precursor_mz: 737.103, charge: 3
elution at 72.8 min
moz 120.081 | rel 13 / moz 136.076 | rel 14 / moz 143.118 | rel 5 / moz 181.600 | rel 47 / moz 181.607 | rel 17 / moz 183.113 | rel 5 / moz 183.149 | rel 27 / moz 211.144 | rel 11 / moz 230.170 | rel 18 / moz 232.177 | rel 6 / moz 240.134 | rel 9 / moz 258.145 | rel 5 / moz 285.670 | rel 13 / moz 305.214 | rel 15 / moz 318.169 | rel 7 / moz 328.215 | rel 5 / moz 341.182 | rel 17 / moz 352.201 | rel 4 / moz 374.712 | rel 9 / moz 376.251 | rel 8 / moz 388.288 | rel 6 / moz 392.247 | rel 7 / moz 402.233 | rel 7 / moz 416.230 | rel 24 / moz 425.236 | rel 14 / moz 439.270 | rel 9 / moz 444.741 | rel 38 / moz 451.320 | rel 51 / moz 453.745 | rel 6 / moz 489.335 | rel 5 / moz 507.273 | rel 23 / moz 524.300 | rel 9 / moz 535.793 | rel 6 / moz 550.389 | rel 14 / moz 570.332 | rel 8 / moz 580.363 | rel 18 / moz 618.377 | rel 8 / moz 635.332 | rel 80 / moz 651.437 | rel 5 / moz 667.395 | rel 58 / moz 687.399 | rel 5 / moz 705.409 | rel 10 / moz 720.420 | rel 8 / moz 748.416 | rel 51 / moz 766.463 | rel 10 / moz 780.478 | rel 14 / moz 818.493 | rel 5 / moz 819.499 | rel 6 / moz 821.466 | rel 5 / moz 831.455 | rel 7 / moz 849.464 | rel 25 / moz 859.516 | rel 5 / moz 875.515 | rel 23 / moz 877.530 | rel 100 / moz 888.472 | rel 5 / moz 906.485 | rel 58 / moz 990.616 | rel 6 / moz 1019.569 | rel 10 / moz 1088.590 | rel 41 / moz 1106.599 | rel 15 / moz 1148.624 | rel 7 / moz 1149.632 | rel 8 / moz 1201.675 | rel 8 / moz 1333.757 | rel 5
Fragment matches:
m/z 183.15: internal LP-CO
m/z 211.14: internal LP
m/z 240.13: internal GLS-H2O
m/z 258.15: internal GLS
m/z 305.21: tag ion
m/z 392.25: b1
m/z 439.27: y5++
m/z 451.32: y1
m/z 507.27: b2
m/z 580.36: y2
m/z 635.33: b3
m/z 667.40: y3
m/z 720.42: a4
m/z 748.42: b4
m/z 780.48: y4
m/z 821.47: a5
m/z 831.46: b5-H2O
m/z 849.46: b5
m/z 859.52: y5-H2O
m/z 877.53: y5
m/z 888.47: b6-H2O
m/z 906.49: b6
m/z 990.62: y6
m/z 1019.57: b7
m/z 1088.59: b8-H2O
m/z 1106.60: b8
m/z 1201.68: b9-H2O
Interpretation: [TMTpro]-SDQLTGLSLLPLSEK[TMTpro] (confidence 99%)
Monoisotopic mass: 2208.2862 Da; Intensity explained: 62%; Cleavages seen: 14 of 14; Protein match: Plectin (Plec, Q9QXS1); Residues: 3345-3359; Neutral mass: 2208.287 Da; Residues the ladder does not order: none

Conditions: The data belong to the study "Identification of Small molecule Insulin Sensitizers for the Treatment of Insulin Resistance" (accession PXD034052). Sample from Mus musculus. Conditions of this sample: multiplex: pooled TMTpro-16plex channels of mixed experimental conditions. Digestion was done with trypsin. Run on Orbitrap Eclipse, fragmented with HCD.